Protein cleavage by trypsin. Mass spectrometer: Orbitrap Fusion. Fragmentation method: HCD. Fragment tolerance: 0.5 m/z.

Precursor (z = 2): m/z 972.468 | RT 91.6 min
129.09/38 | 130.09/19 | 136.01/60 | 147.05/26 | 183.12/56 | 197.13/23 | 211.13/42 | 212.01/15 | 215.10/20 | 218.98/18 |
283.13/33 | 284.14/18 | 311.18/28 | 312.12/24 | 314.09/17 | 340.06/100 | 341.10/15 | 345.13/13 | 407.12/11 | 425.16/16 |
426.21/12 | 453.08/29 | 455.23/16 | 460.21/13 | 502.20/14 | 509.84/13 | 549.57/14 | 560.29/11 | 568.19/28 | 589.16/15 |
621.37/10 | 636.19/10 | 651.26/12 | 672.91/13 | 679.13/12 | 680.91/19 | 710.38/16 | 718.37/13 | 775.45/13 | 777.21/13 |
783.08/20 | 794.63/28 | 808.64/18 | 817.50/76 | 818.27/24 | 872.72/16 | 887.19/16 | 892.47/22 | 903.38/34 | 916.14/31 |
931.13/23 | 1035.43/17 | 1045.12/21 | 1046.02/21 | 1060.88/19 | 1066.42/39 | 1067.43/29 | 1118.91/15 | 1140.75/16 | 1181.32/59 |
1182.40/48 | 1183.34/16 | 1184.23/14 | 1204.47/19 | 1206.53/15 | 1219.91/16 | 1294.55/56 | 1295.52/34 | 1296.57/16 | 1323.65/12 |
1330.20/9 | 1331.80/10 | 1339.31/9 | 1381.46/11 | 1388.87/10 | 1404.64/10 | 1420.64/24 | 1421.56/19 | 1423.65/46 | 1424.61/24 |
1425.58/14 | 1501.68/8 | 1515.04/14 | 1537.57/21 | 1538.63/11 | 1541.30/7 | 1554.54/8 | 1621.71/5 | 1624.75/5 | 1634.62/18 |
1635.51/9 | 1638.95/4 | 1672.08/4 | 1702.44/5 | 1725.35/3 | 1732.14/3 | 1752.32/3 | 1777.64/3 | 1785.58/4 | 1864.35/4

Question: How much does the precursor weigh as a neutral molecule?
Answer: The m/z less the proton mass (1.00728), all multiplied by 2, is 1942.921 Da.

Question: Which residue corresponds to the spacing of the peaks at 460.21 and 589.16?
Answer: The residue matching the gap of 128.95 is glutamate (E), residue mass 129.04.

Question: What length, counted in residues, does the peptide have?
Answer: 16 residues.

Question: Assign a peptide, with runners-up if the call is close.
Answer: FYPLEIDYGQEEDVVK
How sure: 0.99
Other contenders: none close

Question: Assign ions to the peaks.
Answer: 129.09 = y1-H2O, 136.01 = imm. Y, 147.05 = y1, 283.13 = a2, 311.18 = b2, 345.13 = y3, 460.21 = y4, 589.16 = y5, 718.37 = y6, 817.50 = y14++, 903.38 = y8, 1066.42 = y9, 1067.43 = y9 isotope, 1181.32 = y10, 1182.40 = y10 isotope, 1294.55 = y11, 1295.52 = y11 isotope, 1423.65 = y12, 1424.61 = y12 isotope

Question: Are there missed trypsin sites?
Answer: None present.

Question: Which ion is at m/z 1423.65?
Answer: m/z 1423.65 is identified as y12, representing the last 12 residues (EIDYGQEEDVVK), charge 1+.

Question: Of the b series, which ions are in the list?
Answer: b2.